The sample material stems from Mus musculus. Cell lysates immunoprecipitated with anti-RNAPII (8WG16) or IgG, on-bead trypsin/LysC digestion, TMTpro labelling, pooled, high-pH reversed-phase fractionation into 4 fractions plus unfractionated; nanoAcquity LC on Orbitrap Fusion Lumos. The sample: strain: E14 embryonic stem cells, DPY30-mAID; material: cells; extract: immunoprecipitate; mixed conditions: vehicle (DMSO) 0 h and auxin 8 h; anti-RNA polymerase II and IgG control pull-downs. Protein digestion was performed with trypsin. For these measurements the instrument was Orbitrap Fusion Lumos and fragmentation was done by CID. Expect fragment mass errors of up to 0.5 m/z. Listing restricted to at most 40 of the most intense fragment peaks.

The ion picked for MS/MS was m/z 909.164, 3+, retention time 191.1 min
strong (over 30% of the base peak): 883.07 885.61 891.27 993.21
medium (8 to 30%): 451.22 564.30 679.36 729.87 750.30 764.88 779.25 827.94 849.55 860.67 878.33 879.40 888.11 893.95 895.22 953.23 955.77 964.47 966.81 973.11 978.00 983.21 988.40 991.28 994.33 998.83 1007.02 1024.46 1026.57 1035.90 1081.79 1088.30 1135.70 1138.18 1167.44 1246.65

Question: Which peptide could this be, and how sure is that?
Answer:
- [+304.2071]-IDLDHDLIM[+15.9949]GIYQGAADLK[+304.2071] | very high, 99%

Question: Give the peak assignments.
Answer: 988.40 -> b15++ or y7-H2O; 860.67 -> b12++; 1081.79 -> b17++; 878.33 -> y6; 1138.18 -> b18++; 564.30 -> y2; 953.23 -> b14++; 779.25 -> b11++; 451.22 -> y1; 983.21 -> y15++; 750.30 -> y4; 679.36 -> y3; 879.40 -> y6 iso1; 1024.46 -> b16++

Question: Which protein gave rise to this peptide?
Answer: E3 ubiquitin/ISG15 ligase TRIM25 (Trim25, Q61510), residues 326 to 344.